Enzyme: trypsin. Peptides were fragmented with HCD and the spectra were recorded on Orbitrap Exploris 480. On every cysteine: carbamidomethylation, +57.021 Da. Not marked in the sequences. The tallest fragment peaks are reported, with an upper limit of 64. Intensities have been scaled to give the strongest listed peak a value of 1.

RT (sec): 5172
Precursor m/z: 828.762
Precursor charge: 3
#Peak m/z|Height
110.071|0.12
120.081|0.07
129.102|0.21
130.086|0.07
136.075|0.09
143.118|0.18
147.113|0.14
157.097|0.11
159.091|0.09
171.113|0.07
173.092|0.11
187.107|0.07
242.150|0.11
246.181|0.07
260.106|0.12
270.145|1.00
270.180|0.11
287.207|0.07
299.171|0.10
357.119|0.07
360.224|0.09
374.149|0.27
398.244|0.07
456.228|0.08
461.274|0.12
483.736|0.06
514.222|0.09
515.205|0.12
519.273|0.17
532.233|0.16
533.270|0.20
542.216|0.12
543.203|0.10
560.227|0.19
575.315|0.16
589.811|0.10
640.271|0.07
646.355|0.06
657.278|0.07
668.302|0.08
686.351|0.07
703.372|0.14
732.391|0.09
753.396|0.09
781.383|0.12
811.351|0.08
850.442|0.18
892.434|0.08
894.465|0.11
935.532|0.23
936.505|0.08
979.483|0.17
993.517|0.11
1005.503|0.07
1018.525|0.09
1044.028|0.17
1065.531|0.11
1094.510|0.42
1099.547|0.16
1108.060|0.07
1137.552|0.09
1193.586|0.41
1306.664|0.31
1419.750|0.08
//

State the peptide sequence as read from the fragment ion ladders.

The precursor is at m/z 828.762, its charge is 3+, and its neutral mass is 2483.264 Da.

y-ion series, C-terminus onward, starting at 19.018 (water plus a proton):
y1 147.113: +128.095 = K
y2 246.181: +99.068 = V
y3 360.224: +114.043 = N
y4 461.274: +101.050 = T
y5 575.315: +114.041 = N
y6 703.372: +128.057 = Q
y7 850.442: +147.070 = F
y8 979.483: +129.041 = E
y9 1094.510: +115.027 = D
y10 1193.586: +99.076 = V
y11 1306.664: +113.078 = L/I
y12 1419.750: +113.086 = L/I
Beyond the last y ion, up to the whole peptide (MH+): 1064.52 = a gap, left open

From the N-terminus, the b series, with one proton (1.007) as its origin:
b? 157.097: +156.090 = perhaps R, or G + V (order unknown)
b? 270.180: +113.083 = L/I
b? 398.244: +128.064 = Q
b? 1065.531: +667.287 = a gap, left open

From these steps alone: [156.090 Da]LQ[667.287 Da]LLVDEFQNTNVK. Mass does not tell L from I, so L stands for either.

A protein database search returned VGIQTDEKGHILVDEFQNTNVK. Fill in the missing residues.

The gap of 156.090 is VG, calculated 156.090.
The gap of 667.287 is TDEKGH, calculated 667.293.
Calculated mass 2483.266 Da; observed 2483.264 Da.

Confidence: 99%
Matched peaks:
110.07	imm H
120.08	imm F
129.10	a2
130.09	y1-NH3
143.12	internal GI-CO
147.11	y1
157.10	b2
171.11	internal GI
242.15	internal IQ
246.18	y2
270.18	b3
299.17	internal GIQ
360.22	y3
398.24	b4
456.23	b9-NH3++
461.27	y4
533.27	b10++
575.32	y5
589.81	b11++
646.36	b12++
686.35	y6-NH3
703.37	y6
753.40	b14++
850.44	y7
979.48	y8
1044.03	y18++
1065.53	b10
1094.51	y9
1099.55	y19-NH3++
1108.06	y19++
1193.59	y10
1306.66	y11
1419.75	y12